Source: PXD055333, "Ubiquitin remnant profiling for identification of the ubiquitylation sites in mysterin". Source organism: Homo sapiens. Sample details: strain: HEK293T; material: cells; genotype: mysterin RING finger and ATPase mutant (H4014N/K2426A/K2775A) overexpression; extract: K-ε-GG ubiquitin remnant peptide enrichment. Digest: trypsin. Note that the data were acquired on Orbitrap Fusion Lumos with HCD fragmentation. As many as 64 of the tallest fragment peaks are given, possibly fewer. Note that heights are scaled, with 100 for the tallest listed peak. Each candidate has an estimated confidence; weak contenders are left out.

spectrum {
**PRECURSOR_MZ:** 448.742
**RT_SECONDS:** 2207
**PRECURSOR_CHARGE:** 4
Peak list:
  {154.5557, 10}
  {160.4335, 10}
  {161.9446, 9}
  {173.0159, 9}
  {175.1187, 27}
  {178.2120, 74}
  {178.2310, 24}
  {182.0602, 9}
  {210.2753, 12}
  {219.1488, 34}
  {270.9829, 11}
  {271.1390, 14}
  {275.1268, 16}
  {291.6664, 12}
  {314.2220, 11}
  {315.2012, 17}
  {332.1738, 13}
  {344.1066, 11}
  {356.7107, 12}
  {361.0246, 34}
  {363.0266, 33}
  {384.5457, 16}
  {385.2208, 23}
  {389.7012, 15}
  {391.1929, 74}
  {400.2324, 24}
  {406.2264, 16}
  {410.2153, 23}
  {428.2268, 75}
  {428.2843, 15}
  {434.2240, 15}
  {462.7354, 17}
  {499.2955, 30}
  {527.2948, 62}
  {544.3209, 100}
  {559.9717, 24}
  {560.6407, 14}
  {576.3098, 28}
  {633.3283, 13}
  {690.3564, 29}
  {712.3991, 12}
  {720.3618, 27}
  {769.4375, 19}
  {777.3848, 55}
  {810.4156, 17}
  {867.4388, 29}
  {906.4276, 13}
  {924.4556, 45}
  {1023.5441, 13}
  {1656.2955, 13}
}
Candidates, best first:
1. RPSSVK(+114.04)VFSGK(+114.04)SER [90%]
Modifications: a diglycine remnant of ubiquitin on K6 and a diglycine remnant of ubiquitin on K11
Calculated mass: 1790.9387 Da
Source protein: Heterogeneous nuclear ribonucleoprotein L (HNRNPL, P14866)
Species: Homo sapiens
Order not shown by the fragments: R1-S4, S12-E13
Fragment annotation: 175.1187 (y1), 391.1929 (y3), 633.3283 (y4), 690.3564 (y5), 777.3848 (y6), 924.4556 (y7), 462.7354 (y7(2+)), 428.2268 (b4), 527.2948 (b5), 769.4375 (b6), 385.2208 (b6(2+)), 410.2153 (b4-H2O), 400.2324 (a4), 712.3991 (int PSSVK(+114.04)V)